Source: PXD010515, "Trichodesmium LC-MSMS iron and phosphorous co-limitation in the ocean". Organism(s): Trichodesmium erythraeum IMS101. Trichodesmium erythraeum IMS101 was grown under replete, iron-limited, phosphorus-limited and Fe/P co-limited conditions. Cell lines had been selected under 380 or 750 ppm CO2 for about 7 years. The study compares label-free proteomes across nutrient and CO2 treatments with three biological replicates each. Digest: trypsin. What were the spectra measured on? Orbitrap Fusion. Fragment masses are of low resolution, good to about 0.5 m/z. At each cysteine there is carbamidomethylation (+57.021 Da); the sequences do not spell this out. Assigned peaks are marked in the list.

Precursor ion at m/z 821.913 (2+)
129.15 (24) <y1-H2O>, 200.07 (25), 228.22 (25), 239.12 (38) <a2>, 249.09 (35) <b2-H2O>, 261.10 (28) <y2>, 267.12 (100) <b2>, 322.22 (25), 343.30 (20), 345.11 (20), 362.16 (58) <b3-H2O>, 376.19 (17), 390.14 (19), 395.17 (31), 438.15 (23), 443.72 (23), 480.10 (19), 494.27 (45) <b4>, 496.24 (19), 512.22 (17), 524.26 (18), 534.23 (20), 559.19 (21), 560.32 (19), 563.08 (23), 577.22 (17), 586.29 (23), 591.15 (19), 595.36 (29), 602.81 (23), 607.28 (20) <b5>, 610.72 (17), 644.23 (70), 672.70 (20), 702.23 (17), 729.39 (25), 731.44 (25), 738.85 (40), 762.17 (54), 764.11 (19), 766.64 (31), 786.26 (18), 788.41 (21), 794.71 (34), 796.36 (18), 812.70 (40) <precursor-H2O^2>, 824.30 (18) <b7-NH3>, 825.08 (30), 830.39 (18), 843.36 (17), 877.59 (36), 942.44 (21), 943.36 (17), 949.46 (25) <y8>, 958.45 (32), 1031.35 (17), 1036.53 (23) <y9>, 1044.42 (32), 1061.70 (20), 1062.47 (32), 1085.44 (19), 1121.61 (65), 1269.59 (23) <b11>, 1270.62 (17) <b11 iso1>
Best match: HEINLSFNQGEINK
Conf.: near certain
Modified residues: none
Monoisotopic mass: 1641.8111 Da
Cleavages seen: 6 of 13
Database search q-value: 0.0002
Measured neutral mass: 1641.811 Da
Stretches of unproven order: H1-E2, I3-N4, F7-E11, N13-K14